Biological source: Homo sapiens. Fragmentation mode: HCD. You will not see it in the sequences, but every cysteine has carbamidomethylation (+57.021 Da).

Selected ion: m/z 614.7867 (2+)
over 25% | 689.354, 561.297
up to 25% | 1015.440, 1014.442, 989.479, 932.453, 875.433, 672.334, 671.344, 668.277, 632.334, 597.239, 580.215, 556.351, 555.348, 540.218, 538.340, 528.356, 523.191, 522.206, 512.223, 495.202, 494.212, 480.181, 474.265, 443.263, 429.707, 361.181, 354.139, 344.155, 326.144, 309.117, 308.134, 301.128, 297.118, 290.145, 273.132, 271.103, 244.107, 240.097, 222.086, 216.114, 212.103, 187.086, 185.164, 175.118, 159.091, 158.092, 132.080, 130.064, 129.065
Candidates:
1) (pyro)-QQGGWGASLADR (prob. 0.99)
Elemental formula: C52H77N17O18 | Monoisotopic mass: 1227.5632 Da | Bonds covered: 10 of 11 | Species: Homo sapiens | Order not fixed by the main ion series: Q1-Q2
Assignments: int(GA) = 129.065, y1-NH3 = 158.092, imm(W) = 159.091, y1 = 175.118, a2 = 212.103, int(GW-CO) = 216.114, b2-H2O = 222.086, b2 = 240.097, int(GW) = 244.107, y2 = 290.145, b3 = 297.118, int(GGW) = 301.128, a4 = 326.144, y3-NH3 = 344.155, b4 = 354.139, y3 = 361.181, y8-NH3++ = 429.707, y4 = 474.265, a5 = 512.223, b5-H2O = 522.206, b5-NH3 = 523.191, b5 = 540.218, y5 = 561.297, b6-NH3 = 580.215, b6 = 597.239, y6 = 632.334, b7 = 668.277, y7-H2O = 671.344, y7-NH3 = 672.334, y7 = 689.354, y8 = 875.433, y9 = 932.453, y10 = 989.479